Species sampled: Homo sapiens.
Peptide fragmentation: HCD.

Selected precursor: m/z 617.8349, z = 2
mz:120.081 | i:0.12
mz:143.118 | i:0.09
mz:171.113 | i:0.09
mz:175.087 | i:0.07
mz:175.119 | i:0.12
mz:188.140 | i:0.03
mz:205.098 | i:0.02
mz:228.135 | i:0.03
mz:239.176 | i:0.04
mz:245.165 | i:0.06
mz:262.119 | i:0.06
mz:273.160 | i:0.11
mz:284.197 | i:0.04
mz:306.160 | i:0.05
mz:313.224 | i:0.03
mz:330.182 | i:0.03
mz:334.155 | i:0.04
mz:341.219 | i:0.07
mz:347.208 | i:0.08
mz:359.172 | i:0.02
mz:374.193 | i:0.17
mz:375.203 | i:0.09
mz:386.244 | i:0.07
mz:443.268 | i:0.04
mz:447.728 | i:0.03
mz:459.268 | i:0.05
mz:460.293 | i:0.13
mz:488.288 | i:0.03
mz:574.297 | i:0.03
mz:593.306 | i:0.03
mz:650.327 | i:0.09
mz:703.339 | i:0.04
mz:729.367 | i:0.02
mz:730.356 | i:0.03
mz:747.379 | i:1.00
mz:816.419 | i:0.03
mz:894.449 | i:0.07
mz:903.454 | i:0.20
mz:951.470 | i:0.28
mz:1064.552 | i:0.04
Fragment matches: [(175.119, "y1"), (593.306, "y5"), (650.327, "y6"), (747.379, "y7"), (374.193, "y7²⁺"), (894.449, "y8"), (447.728, "y8²⁺"), (951.470, "y9"), (1064.552, "y10"), (171.113, "b2"), (284.197, "b3"), (341.219, "b4"), (488.288, "b5"), (729.367, "y7-H2O"), (730.356, "y7-NH3"), (143.118, "a2"), (313.224, "a4"), (460.293, "a5"), (205.098, "GF internal"), (262.119, "GGF internal"), (359.172, "GFPG internal"), (120.081, "immonium F")]
Best match: GLLGFPGGFVDR
Confidence: 99%
Modified residues: none | Molecular formula: C58H87N15O15 | Monoisotopic mass: 1233.6506 Da | Precursor mass error: +3.8 ppm | Backbone bonds with an ion: 7 of 11 | Source protein: Tudor-interacting repair regulator protein (NUDT16L1, Q9BRJ7) | Taxon: Homo sapiens | Measured neutral mass: 1233.655 Da